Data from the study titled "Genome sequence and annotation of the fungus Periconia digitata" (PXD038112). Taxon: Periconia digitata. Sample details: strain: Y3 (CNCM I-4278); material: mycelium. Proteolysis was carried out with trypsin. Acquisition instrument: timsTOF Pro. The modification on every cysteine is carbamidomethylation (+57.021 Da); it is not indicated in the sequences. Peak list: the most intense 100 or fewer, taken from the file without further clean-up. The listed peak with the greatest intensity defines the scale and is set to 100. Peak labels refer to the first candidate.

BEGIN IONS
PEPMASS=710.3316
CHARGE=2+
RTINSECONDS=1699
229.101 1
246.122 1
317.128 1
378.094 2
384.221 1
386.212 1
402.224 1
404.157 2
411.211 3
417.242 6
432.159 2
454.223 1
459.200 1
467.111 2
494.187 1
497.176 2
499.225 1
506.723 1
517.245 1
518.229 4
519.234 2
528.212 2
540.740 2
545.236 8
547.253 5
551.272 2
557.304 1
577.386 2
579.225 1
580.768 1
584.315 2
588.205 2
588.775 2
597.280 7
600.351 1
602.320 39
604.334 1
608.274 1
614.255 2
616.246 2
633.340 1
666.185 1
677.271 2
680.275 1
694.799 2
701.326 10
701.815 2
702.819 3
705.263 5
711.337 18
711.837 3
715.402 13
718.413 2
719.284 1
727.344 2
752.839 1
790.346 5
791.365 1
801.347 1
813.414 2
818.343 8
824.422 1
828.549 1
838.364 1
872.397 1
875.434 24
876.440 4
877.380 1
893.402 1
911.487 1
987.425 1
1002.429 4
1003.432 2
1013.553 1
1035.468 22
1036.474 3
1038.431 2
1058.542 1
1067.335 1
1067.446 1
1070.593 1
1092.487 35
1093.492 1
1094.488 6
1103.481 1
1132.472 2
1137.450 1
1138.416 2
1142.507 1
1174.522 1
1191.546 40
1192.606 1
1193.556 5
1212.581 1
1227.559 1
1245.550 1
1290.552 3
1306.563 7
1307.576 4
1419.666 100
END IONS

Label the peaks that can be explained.
417.24 (y3); 602.32 (y5); 715.40 (y6); 875.43 (y7); 1035.47 (y8); 518.23 (y8^2); 1092.49 (y9); 1191.55 (y10); 1306.56 (y11); 545.24 (b5); 705.26 (b6); 818.34 (b7); 1132.47 (b10); 1245.55 (b11); 584.32 (y5-H2O); 1174.52 (y10-NH3); 1227.56 (b11-H2O); 677.27 (a6); 790.35 (a7); 701.33 (prec-H2O^2); 701.82 (prec-NH3^2); 1419.67 (prec); 459.20 (internal CIGQ); 876.44 (y7 isotope); 1036.47 (y8 isotope); 1093.49 (y9 isotope); 1307.58 (y11 isotope)

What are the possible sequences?
LDVGCCIGQELR
Conf.: 99%

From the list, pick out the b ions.
b5, b6, b7, b10 and b11.

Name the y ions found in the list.
y3, y5, y6, y7, y8, y9, y10 and y11.